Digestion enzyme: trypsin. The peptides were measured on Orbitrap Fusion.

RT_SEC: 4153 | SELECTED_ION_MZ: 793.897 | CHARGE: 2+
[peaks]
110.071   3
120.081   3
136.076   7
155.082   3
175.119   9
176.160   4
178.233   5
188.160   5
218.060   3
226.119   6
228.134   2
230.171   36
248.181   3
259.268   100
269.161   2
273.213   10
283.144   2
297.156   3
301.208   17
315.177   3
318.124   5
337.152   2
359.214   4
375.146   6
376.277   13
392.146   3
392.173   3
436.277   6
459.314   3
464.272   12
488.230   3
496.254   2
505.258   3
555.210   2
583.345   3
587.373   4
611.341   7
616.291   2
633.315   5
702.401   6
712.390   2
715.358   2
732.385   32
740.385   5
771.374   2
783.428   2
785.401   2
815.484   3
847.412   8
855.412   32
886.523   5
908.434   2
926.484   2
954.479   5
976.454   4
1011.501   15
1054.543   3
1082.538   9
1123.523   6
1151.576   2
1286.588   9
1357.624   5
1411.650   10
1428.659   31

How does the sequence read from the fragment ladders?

Converting the precursor at m/z 793.897 (2+) to neutral mass gives 1585.779 Da.

Stepping through the y ions from the C-terminus, beginning from water plus a proton (19.018):
y1 175.119: +156.101 = R
y3 392.173: +217.054 = perhaps C(+57.02) + G (order unknown)
y4 505.258: +113.085 = L/I
y? 633.315: +128.057 = perhaps Q, or A + G (order unknown)
y? 732.385: +99.070 = V
y? 847.412: +115.027 = D
y? 976.454: +129.042 = E
y? 1123.523: +147.069 = F
y? 1286.588: +163.065 = Y
The last y ion falls 300.20 short of MH+, which corresponds to A with the terminal +229.16

b ions read from the N-terminal end; the starting point is a proton (1.007):
b1 301.208: +300.201 = A with the terminal +229.16
b2 464.272: +163.064 = Y
b3 611.341: +147.069 = F
b4 740.385: +129.044 = E
b5 855.412: +115.027 = D
b6 954.479: +99.067 = V
b7 1011.501: +57.022 = G
b8 1082.538: +71.037 = A

Sequence with mass gaps: [+229.1629]-AYFEDVGAL{217.054}R. L is written for L/I.

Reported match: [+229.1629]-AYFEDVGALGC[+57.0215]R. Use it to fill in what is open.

GC[+57.0215] weighs 217.052, for the gap of 217.054.
Calculated mass 1585.776 Da; observed 1585.779 Da.

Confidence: very high, 99%
Fragment matches: 120.081 (immonium F), 136.076 (immonium Y), 175.119 (y1), 218.060 (int. GC[+57.0215]), 228.134 (int. VGA), 230.171 (cleaved tag), 273.213 (a1), 301.208 (b1), 318.124 (y2-NH3), 375.146 (y3-NH3), 392.146 (int. FED), 392.173 (y3), 436.277 (a2), 464.272 (b2), 488.230 (y4-NH3), 505.258 (y4), 555.210 (int. YFED), 583.345 (a3), 611.341 (b3), 616.291 (y6-NH3), 633.315 (y6), 712.390 (a4), 715.358 (y7-NH3), 732.385 (y7), 740.385 (b4), 847.412 (y8), 855.412 (b5), 926.484 (a6), 954.479 (b6), 976.454 (y9), 1011.501 (b7), 1054.543 (a8), 1082.538 (b8), 1123.523 (y10), 1286.588 (y11)